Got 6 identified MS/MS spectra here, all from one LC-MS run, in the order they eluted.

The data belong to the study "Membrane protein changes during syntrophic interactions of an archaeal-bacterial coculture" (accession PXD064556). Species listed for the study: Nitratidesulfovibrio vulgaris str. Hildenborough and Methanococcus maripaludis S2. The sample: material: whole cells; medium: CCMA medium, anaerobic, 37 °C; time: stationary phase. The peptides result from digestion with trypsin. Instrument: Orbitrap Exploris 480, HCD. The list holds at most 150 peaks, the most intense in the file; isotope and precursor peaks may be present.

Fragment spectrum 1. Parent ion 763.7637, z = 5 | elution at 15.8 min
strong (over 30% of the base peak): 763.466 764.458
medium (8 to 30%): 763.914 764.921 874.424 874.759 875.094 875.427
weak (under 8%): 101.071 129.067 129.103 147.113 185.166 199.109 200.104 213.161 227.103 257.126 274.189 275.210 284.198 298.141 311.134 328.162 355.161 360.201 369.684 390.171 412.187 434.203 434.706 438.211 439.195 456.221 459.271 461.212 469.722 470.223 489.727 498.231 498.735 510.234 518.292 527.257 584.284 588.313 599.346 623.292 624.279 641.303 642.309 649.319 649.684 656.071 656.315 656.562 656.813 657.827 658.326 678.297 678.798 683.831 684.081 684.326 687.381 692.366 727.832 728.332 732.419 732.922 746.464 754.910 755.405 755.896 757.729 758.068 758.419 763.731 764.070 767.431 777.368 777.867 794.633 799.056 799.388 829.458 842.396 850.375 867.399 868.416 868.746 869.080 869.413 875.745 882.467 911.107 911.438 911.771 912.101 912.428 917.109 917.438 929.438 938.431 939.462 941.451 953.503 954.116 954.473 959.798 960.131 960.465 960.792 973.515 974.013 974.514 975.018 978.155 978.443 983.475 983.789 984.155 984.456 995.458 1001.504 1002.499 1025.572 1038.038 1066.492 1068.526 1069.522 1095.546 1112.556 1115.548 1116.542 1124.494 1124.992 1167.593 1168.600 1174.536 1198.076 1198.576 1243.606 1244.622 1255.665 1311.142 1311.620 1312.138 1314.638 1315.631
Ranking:
#1 QQAQAGGPEAGAQPEGDAGARKQDDDVVDADYTEVKK (prob. 99%)
Elemental formula: C157H248N48O63
Intensity explained: 28%
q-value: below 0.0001
Source protein: Chaperone protein DnaK (dnaK, Q72DW8)
Taxon: Nitratidesulfovibrio vulgaris
Matched peaks: 874.759: y24^3 isotope | 874.424: y24^3 | 875.094: y24^3 2nd isotope | 875.427: y24^3 3rd isotope | 641.303: b7 | 960.131: y27^3 isotope | 960.465: y27^3 2nd isotope | 959.798: y27^3 | 1068.526: y9 | 101.071: a1 | 867.399: b9 | 1311.142: y24^2 | 200.104: int AGA | 129.103: y1-H2O | 624.279: b7-NH3 | 983.475: y28^3 | 960.792: y27^3 3rd isotope | 1167.593: y10 | 328.162: b3 | 642.309: b7 isotope | 456.221: b4 | 1198.576: y22^2 isotope | 527.257: b5 | 257.126: b2 | 623.292: b7-H2O | 412.187: int QPEG | 917.438: y25^3 isotope | 439.195: b4-NH3 | 882.467: y7 | 799.388: y22^3 isotope | 1069.522: y9 isotope | 510.234: b5-NH3 | 1198.076: y22^2 | 953.503: y8 | 938.431: b10 | 584.284: b6 | 978.443: b30^3 | 767.431: y6 | 799.056: y22^3 | 1066.492: b12 | 917.109: y25^3 | 275.210: y2 | 147.113: y1 | 995.458: b11 | 298.141: int PEA | 1168.600: y10 isotope | 311.134: b3-NH3 | 355.161: int QPE | 438.211: b4-H2O | 850.375: b26^3

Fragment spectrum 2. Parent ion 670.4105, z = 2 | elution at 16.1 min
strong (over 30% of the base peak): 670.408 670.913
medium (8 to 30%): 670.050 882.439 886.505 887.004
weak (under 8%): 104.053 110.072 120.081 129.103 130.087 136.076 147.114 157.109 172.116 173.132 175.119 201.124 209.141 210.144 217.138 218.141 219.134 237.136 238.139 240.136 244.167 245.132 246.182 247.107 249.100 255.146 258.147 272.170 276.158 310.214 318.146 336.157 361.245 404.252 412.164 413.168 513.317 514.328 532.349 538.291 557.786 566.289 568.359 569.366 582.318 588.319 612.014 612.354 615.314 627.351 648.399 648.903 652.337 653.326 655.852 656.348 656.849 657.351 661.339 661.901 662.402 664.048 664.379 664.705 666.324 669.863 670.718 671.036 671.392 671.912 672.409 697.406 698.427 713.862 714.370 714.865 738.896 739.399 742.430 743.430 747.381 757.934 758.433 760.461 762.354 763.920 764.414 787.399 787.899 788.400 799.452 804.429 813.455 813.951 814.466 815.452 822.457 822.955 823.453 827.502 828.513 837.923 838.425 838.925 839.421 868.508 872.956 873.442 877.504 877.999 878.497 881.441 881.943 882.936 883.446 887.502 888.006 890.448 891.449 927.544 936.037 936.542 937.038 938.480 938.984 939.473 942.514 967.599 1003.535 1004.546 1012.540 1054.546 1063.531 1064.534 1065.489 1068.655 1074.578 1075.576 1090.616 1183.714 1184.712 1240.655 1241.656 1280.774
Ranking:
#1 RLKDEILVTPR (prob. 90%)
Elemental formula: C59H106N18O17
Intensity explained: 43%
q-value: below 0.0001
Source protein: Phenylacetate-coenzyme A ligase (paaK-3, Q727W9)
Taxon: Nitratidesulfovibrio vulgaris
Matched peaks: 670.408: precursor^2 | 670.913: precursor^2 isotope | 661.901: precursor-NH3^2 | 827.502: y7 | 513.317: b4 | 662.402: precursor-NH3^2 isotope | 175.119: y1 | 255.146: y2-NH3 | 272.170: y2 | 1068.655: b9 | 568.359: y5-NH3 | 1183.714: y10 | 942.514: y8 | 967.599: b8 | 828.513: y7 isotope | 157.109: y1-H2O | 1184.712: y10 isotope
Further peaks fit a co-eluting peptide: YTALKEELDEK, 2+, precursor 669.84. Ions: 147.114: y1 | 276.158: y2 | 336.157: b3 | 762.354: y6 | 890.448: y7 | 1003.535: y8 | 1063.531: b9 | 1074.578: y9

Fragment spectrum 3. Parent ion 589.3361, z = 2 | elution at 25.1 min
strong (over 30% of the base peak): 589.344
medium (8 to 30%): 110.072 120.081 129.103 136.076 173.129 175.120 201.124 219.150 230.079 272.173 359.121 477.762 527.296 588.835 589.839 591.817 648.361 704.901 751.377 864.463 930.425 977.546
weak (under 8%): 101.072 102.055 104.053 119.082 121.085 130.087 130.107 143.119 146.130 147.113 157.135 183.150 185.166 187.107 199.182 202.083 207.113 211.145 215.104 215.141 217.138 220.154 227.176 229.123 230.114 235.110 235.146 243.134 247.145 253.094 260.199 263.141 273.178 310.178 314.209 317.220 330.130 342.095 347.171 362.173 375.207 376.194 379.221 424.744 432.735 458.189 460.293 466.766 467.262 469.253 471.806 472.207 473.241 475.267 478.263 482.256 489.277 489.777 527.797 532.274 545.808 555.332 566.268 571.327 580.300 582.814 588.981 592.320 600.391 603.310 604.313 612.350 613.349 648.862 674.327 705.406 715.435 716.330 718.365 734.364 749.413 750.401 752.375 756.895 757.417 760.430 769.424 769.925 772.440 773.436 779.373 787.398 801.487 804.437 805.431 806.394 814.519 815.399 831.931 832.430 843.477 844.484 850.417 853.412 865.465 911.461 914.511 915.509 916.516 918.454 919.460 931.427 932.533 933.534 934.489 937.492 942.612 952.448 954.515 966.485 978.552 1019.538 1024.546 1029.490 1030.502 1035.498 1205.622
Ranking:
#1 SILLFEKGDR (prob. 99%)
Elemental formula: C53H88N14O16
Intensity explained: 19%
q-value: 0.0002
Source protein: Lipoprotein, putative (DVU_3352, Q725S2)
Taxon: Nitratidesulfovibrio vulgaris
Matched peaks: 120.081: imm(F) | 751.377: y6 | 173.129: a2 | 864.463: y7 | 201.124: b2 | 175.120: y1 | 977.546: y8 | 489.277: y8^2 | 314.209: b3 | 604.313: y5 | 432.735: y7^2 | 752.375: y6 isotope | 102.055: imm(E) | 475.267: y4 | 978.552: y8 isotope | 865.465: y7 isotope | 376.194: y6^2 | 489.777: y8^2 isotope | 121.085: imm(F) isotope | 347.171: y3
Further peaks fit a co-eluting peptide: TQYRTEAANLDASMQKEVGIK, 4+, precursor 589.05. Ions: 147.113: y1 | 230.114: b2 | 260.199: y2 | 317.220: y3 | 779.373: b6 | 801.487: y7 | 932.533: y8 | 1035.498: b9 | 1205.622: y11

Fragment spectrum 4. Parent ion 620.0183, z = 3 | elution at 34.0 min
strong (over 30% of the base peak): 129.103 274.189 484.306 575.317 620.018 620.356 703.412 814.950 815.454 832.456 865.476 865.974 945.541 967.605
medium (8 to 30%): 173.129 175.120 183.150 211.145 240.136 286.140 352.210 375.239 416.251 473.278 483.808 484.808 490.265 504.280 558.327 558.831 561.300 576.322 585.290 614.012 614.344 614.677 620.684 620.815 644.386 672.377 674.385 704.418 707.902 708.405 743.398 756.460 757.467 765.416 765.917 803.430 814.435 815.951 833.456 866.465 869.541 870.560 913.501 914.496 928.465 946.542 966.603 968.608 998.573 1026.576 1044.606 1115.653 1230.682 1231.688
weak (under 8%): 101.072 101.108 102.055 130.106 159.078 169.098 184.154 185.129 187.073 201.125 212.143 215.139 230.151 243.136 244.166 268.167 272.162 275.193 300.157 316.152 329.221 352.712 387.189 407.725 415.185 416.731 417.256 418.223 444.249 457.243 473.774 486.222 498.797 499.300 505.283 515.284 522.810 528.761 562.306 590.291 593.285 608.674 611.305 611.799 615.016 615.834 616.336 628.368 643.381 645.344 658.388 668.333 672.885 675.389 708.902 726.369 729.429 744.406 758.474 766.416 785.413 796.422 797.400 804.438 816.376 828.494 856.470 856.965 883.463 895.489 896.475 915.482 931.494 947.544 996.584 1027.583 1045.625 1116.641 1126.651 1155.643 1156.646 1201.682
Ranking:
#1 KTVDALDAVLEKATEVR (prob. 99%)
Elemental formula: C80H140N22O28
Intensity explained: 59%
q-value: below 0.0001
Source protein: Large ribosomal subunit protein uL3 (rpl3, Q6LX10)
Taxon: Methanococcus maripaludis
Matched peaks: 620.356: precursor^3 isotope | 620.018: precursor^3 | 575.317: y5 | 945.541: y8 | 832.456: y7 | 865.476: y16^2 | 814.950: y15^2 | 815.454: y15^2 isotope | 703.412: y6 | 274.189: y2 | 865.974: y16^2 isotope | 814.435: b8 | 913.501: b9 | 765.416: y14^2 | 614.344: precursor-NH3^3 | 765.917: y14^2 isotope | 946.542: y8 isotope | 504.280: y4 | 614.677: precursor-NH3^3 isotope | 833.456: y7 isotope | 707.902: y13^2 | 743.398: b7 | 1230.682: y11 | 815.951: y15^2 2nd isotope | 614.012: precursor-H2O^3 | 558.327: y10^2 | 175.120: y1 | 473.278: y8^2 | 1044.606: y9 | 352.210: y6^2 | 576.322: y5 isotope | 704.418: y6 isotope | 1115.653: y10 | 708.405: y13^2 isotope | 672.377: y12^2 | 1231.688: y11 isotope | 173.129: int TV-CO | 286.140: int VDA | 558.831: y10^2 isotope | 387.189: int TVDA | 215.139: int LE-CO | 407.725: b8^2 | 230.151: b2 | 101.108: a1 | 102.055: imm(E) | 744.406: b7 isotope | 797.400: b8-NH3 | 672.885: y12^2 isotope | 856.965: y16-H2O^2 isotope | 444.249: b4 | 212.143: b2-H2O | 201.125: int TV | 300.157: int DAL | 895.489: b9-H2O | 856.470: y16-H2O^2 | 766.416: y14^2 2nd isotope | 708.902: y13^2 2nd isotope | 515.284: b5 | 947.544: y8 2nd isotope | 316.152: int TVD | 896.475: b9-NH3 | 615.016: precursor-NH3^3 2nd isotope | 185.129: int AL | 796.422: b8-H2O | 415.185: int DALD | 726.369: b7-NH3 | 628.368: b6 | 505.283: y4 isotope | 275.193: y2 isotope | 522.810: y9^2 | 329.221: b3 | 416.731: y7^2 | 352.712: y6^2 isotope | 187.073: int DA | 243.136: int LE
Further peaks fit a co-eluting peptide: TGIPILNLPATK, 2+, precursor 619.38. Ions: 159.078: b2 | 272.162: b3 | 416.251: y4 | 643.381: y6 | 756.460: y7 | 966.603: y9

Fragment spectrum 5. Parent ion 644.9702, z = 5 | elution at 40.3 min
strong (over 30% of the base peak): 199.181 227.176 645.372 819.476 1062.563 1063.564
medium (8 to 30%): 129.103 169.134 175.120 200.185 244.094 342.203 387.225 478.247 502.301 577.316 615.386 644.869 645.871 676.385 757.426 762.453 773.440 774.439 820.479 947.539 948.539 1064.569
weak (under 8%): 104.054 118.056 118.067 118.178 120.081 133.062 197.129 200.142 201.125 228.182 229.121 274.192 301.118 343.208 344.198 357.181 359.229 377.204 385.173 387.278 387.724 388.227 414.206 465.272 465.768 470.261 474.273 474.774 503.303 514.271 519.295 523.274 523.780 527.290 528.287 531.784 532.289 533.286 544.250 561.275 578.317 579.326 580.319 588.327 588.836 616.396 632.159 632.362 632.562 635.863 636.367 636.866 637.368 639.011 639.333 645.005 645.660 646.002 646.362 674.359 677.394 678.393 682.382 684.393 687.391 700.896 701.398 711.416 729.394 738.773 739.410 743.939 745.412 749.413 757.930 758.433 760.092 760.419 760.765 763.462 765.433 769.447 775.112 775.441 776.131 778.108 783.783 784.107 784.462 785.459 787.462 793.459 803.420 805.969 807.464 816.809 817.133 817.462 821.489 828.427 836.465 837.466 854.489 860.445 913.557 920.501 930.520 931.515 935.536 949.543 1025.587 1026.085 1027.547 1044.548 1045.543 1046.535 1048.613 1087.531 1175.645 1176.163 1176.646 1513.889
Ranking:
#1 KLEIGLMKPFDQLPPDKVLDAVPVVTAMR (prob. 99%)
Elemental formula: C147H246N36O40S2
Intensity explained: 18%
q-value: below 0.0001
Source protein: Methyl-accepting chemotaxis protein (DVU_3082, Q726M4)
Taxon: Nitratidesulfovibrio vulgaris
Matched peaks: 387.225: y7^2 | 577.316: y5 | 773.440: y7 | 175.120: y1 | 757.426: b13^2 | 478.247: y4 | 774.439: y7 isotope | 676.385: y6 | 757.930: b13^2 isotope | 387.724: y7^2 isotope | 120.081: imm(F) | 578.317: y5 isotope | 635.863: y12^2 | 758.433: b13^2 2nd isotope | 785.459: b7 | 636.866: y12^2 2nd isotope | 701.398: b12^2 isotope | 636.367: y12^2 isotope | 700.896: b12^2 | 775.441: y7 2nd isotope | 377.204: y3 | 783.783: b21^3 | 388.227: y7^2 2nd isotope | 637.368: y12^2 3rd isotope | 104.054: imm(M) | 854.489: b15^2 | 677.394: y6 isotope | 816.809: b22^3 | 805.969: b14^2 | 913.557: b8 | 760.092: b20^3 | 1025.587: b18^2 | 1026.085: b18^2 isotope
Further peaks fit a co-eluting peptide: LIDQGFLDLVR, 2+, precursor 644.87. Ions: 227.176: b2 | 342.203: b3 | 470.261: b4 | 502.301: y4 | 615.386: y5 | 674.359: b6 | 762.453: y6 | 819.476: y7 | 947.539: y8 | 1062.563: y9 | 1175.645: y10

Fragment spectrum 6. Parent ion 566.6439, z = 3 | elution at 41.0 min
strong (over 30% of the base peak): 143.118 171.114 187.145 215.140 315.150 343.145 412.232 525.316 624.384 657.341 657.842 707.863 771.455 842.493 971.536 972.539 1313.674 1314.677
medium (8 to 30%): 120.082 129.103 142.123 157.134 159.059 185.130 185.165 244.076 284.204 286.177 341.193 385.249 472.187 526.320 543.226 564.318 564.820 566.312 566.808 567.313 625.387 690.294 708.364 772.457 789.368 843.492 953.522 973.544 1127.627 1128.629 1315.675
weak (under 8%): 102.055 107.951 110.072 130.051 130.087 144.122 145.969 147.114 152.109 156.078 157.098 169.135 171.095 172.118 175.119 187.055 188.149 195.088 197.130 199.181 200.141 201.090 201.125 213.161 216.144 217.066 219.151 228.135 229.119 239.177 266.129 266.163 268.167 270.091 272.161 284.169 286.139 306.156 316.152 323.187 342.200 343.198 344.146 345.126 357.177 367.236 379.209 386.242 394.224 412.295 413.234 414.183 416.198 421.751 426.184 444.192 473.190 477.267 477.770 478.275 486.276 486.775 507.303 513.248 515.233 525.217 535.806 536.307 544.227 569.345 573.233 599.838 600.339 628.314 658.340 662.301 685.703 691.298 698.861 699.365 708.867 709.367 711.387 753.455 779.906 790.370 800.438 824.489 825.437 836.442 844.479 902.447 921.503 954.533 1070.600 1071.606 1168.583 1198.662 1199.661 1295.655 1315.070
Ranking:
#1 GIITDQNRFEVHLR (prob. 99%)
Elemental formula: C74H120N24O22
Intensity explained: 30%
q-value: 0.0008
Source protein: Phage integrase family protein (Dvul_2564, A0A0H3AB71)
Taxon: Nitratidesulfovibrio vulgaris
Matched peaks: 1313.674: y10 | 171.114: b2 | 143.118: a2 | 1314.677: y10 isotope | 657.341: y10^2 | 707.863: y11^2 | 657.842: y10^2 isotope | 708.364: y11^2 isotope | 120.082: imm(F) | 1315.675: y10 2nd isotope | 385.249: b4 | 102.055: imm(E) | 708.867: y11^2 2nd isotope | 658.340: y10^2 2nd isotope | 1070.600: y8 | 110.072: imm(H) | 1198.662: y9 | 367.236: b4-H2O | 1071.606: y8 isotope | 600.339: y9^2 isotope | 628.314: b11-H2O^2 | 1199.661: y9 isotope | 172.118: b2 isotope | 1295.655: y10-H2O | 698.861: y11-H2O^2 | 507.303: y4-NH3 | 144.122: a2 isotope | 599.838: y9^2 | 800.438: y6 | 699.365: y11-H2O^2 isotope | 536.307: y8^2 isotope | 535.806: y8^2 | 175.119: y1 | 709.367: y11^2 3rd isotope | 513.248: int FEVH